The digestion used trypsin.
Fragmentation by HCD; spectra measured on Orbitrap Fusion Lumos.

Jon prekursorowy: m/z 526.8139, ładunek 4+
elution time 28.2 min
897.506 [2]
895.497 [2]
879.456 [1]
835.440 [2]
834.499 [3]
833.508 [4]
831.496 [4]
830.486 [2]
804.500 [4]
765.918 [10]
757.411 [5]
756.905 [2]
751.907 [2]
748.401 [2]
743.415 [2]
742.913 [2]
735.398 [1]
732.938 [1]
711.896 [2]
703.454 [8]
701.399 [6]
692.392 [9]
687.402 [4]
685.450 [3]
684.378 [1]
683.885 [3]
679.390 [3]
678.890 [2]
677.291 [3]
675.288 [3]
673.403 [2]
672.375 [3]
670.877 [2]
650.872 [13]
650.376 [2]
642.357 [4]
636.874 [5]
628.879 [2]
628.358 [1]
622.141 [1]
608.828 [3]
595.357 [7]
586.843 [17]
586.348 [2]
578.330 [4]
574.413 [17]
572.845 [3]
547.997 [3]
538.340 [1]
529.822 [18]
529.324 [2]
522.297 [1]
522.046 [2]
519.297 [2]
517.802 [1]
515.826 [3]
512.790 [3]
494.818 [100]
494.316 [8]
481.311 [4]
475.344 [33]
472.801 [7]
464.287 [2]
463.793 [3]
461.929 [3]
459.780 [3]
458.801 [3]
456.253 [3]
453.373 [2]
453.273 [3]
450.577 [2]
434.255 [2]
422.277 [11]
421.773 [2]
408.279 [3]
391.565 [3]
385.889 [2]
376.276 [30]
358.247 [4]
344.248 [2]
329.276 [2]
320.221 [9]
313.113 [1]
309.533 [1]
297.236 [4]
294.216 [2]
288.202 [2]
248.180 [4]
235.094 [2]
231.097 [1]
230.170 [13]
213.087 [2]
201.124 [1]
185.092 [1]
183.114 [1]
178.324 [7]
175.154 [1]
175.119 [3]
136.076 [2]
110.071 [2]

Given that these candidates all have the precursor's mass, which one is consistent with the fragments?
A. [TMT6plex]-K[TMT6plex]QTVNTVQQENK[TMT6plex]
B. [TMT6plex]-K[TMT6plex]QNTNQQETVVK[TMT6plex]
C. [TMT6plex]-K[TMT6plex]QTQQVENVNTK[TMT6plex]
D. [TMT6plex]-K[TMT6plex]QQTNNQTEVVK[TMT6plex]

Option: D; peptide: [TMT6plex]-K[TMT6plex]QQTNNQTEVVK[TMT6plex]. Matched b and y ions per candidate: 3 for A, 9 for B, 5 for C and 14 for D.

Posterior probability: 99%
Peak labels:
int(TE-18) 213.087
tag ion 230.170
int(TE) 231.097
b1^2 294.216
b2^2 358.247
y1 376.276
b3^2 422.277
b4-18^2 463.793
b4-17^2 464.287
b4^2 472.801
y2 475.344
b5^2 529.822
y3 574.413
b6-17^2 578.330
b6^2 586.843
b7-17^2 642.357
b7^2 650.872
y4-18 685.450
b8-18^2 692.392
b8^2 701.399
y4 703.454
b9-18^2 756.905
b9-17^2 757.411
b9^2 765.918
y5 804.500